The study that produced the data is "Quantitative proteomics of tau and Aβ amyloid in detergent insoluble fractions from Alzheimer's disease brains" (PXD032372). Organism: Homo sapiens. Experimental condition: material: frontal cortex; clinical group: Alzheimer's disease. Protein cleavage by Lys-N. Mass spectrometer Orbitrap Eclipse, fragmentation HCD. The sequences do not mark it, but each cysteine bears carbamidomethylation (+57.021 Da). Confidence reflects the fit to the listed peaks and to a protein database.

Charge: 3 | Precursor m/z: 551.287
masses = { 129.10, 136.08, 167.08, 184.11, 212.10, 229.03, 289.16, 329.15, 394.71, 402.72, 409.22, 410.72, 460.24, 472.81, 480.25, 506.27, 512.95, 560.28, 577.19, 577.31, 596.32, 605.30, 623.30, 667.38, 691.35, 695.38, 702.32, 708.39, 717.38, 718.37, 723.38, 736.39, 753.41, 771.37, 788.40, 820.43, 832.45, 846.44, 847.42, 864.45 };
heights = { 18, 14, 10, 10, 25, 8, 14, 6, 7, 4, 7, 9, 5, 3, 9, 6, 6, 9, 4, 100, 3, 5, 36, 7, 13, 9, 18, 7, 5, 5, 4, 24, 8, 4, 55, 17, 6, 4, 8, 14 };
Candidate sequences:
- KTTEYLQPNPAYRA	very strong
Molecular formula: C74H114N20O23 | Theoretical neutral mass: 1650.8366 Da | Protein: Endophilin-A3 (SH3GL3, Q99963) | Position in protein: 53-66 | Taxon: Homo sapiens | Order not fixed by the main ion series: K1-E4, Y12-A14
Matched peaks: y3 = 409.22; y4 = 480.25; y5 = 577.31; y5++ = 289.16; y6 = 691.35; y7 = 788.40; y7++ = 394.71; b4 = 460.24; b5 = 623.30; b6 = 736.39; b7 = 864.45; y5-NH3 = 560.28; y7-NH3 = 771.37; b5-H2O = 605.30; b6-H2O = 718.37; b7-H2O = 846.44; b7-NH3 = 847.42; a6 = 708.39; internal PN-CO = 184.11; internal PN = 212.10; imm(Y) = 136.08